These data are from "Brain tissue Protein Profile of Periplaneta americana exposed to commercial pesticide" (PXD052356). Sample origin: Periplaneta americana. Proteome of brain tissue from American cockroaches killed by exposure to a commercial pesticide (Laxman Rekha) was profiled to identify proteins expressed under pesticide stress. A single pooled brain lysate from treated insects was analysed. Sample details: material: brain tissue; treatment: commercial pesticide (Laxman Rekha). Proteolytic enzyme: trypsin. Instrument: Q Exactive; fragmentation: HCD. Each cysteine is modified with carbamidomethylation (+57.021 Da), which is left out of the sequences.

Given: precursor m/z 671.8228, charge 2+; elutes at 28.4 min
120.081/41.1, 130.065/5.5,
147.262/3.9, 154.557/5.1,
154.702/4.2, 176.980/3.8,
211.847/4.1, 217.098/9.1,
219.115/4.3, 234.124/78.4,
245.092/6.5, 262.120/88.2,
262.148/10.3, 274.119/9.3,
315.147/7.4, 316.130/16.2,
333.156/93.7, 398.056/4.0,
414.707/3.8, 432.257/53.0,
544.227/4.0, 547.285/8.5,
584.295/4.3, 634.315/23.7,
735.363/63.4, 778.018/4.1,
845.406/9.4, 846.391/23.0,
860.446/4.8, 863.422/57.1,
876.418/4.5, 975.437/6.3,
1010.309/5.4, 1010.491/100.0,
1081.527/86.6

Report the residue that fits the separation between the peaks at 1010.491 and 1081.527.
Observed difference: 71.036. Matching residue: alanine (A). Residue mass: 71.037.

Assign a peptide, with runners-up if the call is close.
NFAFQTSDGISR - 99%

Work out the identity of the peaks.
120.081 imm. F | 219.115 internal FA | 234.124 a2 | 245.092 b2-NH3 | 262.120 b2 | 262.148 y2 | 315.147 b3-H2O | 316.130 b3-NH3 | 333.156 b3 | 432.257 y4 | 547.285 y5 | 634.315 y6 | 735.363 y7 | 845.406 y8-H2O | 846.391 y8-NH3 | 863.422 y8 | 1010.491 y9 | 1081.527 y10

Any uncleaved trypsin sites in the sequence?
No, none.

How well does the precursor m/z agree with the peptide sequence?
The error is -0.2 ppm relative to the theoretical m/z of 671.8229.

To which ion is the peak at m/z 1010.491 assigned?
The ion y9 accounts for m/z 1010.491: the last 9 residues (FQTSDGISR), charge 1+.

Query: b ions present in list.
b2 and b3.